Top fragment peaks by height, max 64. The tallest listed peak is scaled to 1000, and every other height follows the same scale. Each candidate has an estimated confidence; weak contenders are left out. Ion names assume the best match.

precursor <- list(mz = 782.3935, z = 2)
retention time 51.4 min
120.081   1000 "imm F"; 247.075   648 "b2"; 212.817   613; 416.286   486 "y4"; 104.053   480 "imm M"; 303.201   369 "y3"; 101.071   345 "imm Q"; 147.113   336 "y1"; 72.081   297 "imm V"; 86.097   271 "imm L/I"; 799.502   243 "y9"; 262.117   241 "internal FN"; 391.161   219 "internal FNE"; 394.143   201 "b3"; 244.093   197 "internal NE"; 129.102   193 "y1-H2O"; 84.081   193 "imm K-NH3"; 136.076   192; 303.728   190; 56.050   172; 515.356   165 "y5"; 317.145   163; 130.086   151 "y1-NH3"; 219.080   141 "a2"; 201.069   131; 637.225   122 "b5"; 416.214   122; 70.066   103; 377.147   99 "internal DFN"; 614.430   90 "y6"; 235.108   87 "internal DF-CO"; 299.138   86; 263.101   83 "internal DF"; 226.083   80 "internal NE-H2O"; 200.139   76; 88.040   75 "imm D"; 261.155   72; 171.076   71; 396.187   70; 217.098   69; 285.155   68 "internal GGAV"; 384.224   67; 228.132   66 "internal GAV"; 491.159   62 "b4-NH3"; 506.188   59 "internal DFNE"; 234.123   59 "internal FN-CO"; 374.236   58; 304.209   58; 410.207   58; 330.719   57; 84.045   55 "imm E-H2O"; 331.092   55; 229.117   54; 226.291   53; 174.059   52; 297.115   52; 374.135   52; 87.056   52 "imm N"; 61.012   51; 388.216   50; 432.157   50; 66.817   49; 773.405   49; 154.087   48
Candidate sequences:
  MDFNEQGGAVVLGVK | 99%
Modified residues: none | Chemical formula: C68H110N18O22S | Calculated monoisotopic mass: 1562.7763 Da | Precursor error: -2.4 ppm | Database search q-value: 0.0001 | Source protein: Phosphate acyltransferase (plsX, A0A3F3HE58) | Protein positions: 277-291 | Species: Fructobacillus tropaeoli | Precursor neutral mass: 1562.772 Da | Residues the ladder does not order: M1-D2, N4-E5, G7-A9, G13-V14

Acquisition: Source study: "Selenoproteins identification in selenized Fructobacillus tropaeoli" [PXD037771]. Origin (species): Fructobacillus tropaeoli. Cell-free extract separated by SEC (Superdex 200) with ICP-MS detection of Se; main peak collected, reduced (DTT), alkylated (iodoacetamide), trypsin digested on filter; nanoLC C18 90 min gradient, Q Exactive HF MS/MS. Conditions of this sample: strain: CRL 2034; material: cell-free extract; medium: MRSf; time: 24 h growth; extract: size-exclusion chromatography selenium peak fraction, trypsin digest. The peptides result from digestion with trypsin. Data were collected with HCD fragmentation on Q Exactive HF.